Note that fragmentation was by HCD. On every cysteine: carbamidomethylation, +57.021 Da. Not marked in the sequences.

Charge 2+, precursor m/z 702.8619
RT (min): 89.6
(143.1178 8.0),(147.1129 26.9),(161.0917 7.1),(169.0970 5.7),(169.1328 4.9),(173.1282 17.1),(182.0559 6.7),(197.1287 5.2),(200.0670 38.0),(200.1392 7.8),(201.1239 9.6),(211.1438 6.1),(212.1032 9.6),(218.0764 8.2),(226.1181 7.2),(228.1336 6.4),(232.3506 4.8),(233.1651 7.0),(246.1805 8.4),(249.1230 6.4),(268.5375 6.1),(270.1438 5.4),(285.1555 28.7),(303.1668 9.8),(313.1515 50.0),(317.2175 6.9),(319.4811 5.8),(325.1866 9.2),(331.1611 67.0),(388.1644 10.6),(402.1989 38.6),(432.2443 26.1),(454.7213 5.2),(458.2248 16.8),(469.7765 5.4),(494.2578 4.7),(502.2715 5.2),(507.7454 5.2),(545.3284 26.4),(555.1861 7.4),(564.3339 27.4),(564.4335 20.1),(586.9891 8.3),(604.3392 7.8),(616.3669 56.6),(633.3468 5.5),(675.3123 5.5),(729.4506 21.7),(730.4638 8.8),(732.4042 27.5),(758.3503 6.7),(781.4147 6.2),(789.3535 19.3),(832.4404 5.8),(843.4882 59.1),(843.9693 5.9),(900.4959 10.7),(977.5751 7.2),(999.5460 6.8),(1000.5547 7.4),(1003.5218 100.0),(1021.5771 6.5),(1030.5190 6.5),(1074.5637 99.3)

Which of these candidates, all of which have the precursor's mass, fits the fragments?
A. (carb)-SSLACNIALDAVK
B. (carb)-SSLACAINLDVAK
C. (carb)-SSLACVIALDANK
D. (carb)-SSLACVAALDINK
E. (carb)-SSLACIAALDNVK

Option: A; peptide: (carb)-SSLACNIALDAVK.

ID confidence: firm, 99%
Explained peaks: y1 = 147.1129; y2 = 246.1805; y3 = 317.2175; y4 = 432.2443; y5 = 545.3284; y6 = 616.3669; y7 = 729.4506; y8 = 843.4882; y9 = 1003.5218; y10 = 1074.5637; b2 = 218.0764; b3 = 331.1611; b4 = 402.1989; b7 = 789.3535; b2-H2O = 200.0670; b3-H2O = 313.1515; a3 = 303.1668; internal SL-CO = 173.1282; internal NI-CO = 200.1392; internal SL = 201.1239; internal NI = 228.1336; internal CNI = 388.1644